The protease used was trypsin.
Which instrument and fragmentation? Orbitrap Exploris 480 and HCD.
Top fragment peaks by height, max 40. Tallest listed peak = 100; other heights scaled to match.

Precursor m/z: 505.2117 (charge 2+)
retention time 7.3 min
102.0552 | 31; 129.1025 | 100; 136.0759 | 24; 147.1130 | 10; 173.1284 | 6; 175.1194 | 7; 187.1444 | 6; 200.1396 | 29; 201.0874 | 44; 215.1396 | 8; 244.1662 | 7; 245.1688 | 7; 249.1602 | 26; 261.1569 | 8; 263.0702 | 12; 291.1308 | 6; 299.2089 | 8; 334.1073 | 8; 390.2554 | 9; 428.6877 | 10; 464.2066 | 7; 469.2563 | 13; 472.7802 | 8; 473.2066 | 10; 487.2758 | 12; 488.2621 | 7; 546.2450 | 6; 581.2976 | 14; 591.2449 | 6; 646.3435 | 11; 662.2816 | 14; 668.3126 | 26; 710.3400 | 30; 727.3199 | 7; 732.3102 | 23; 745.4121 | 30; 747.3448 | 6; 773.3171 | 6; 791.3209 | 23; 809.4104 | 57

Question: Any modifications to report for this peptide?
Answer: Yes. Modification entry: oxidation on M1.

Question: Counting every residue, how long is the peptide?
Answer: 9 amino acid residues.

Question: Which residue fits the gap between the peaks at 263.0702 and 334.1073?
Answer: Between the peaks lies a gap of 71.0371, matching alanine (A), for which the residue mass is 71.0371.

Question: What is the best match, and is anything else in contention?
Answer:
  M[Oxidation]DAKEAEEA (very strong, 99%)

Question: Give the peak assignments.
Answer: {"imm. E": 102.0552, "y2-H2O": 201.0874, "b2": 263.0702, "b3": 334.1073, "b5": 591.2449, "b6": 662.2816, "b7-H2O": 773.3171, "b7": 791.3209}

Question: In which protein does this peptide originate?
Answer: A-type ATP synthase subunit D (atpD, Q6LYE5, Methanococcus maripaludis), residues 206 to 214.

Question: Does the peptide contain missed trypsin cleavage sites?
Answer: Total missed: 1 (after K4).

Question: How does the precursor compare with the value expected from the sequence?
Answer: The calculated value is m/z 505.2108, and the resulting error is +1.8 ppm.

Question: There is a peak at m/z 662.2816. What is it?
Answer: The ion at m/z 662.2816 is b6, corresponding to the first 6 residues (MDAKEA), charge 1+.